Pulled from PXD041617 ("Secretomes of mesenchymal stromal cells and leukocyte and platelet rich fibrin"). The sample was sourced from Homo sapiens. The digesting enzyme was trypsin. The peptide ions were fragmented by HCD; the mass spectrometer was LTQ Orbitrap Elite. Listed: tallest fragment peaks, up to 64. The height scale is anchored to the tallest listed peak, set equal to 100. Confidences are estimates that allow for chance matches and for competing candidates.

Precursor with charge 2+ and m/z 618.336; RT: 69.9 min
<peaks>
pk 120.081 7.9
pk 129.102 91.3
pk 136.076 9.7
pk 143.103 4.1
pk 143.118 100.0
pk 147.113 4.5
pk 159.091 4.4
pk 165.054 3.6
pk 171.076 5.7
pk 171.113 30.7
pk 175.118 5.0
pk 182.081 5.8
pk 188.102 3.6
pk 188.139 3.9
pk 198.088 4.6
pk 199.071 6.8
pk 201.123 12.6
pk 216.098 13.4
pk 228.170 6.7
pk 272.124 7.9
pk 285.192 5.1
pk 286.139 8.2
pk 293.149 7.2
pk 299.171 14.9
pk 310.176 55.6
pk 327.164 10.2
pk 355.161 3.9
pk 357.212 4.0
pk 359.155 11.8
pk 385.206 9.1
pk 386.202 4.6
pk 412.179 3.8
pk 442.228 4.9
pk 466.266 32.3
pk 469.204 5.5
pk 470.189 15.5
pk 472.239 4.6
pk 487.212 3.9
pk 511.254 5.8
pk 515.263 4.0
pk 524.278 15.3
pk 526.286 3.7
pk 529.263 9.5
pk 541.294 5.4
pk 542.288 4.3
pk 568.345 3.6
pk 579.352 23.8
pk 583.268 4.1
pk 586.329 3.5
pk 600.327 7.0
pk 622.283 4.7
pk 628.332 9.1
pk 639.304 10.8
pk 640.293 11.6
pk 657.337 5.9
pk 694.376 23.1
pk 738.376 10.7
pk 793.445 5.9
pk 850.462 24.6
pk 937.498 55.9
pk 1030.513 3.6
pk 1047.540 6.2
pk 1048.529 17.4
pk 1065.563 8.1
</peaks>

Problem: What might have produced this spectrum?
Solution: GLQSGVDIGVKY 99%

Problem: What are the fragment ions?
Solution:
  136.076 imm Y
  143.118 a2
  171.113 b2
  182.081 y1
  188.102 internal QS-CO
  198.088 internal QS-H2O
  216.098 internal QS
  228.170 internal VK
  272.124 internal GVD
  285.192 internal GVK
  286.139 internal DIG
  293.149 y2-NH3
  299.171 b3
  310.176 y2
  359.155 internal SGVD
  385.206 internal GVDI
  386.202 b4
  466.266 y4
  524.278 b6-H2O
  542.288 b6
  579.352 y5
  639.304 b7-H2O
  640.293 b7-NH3
  694.376 y6
  793.445 y7
  850.462 y8
  937.498 y9
  1047.540 y10-H2O
  1048.529 y10-NH3
  1065.563 y10

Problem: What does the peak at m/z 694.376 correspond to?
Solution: mz=694.376; ion=y6; description=the last 6 residues (DIGVKY), charge 1+

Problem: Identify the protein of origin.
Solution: Calponin-2 (CNN2, Q99439), residues 135 to 146.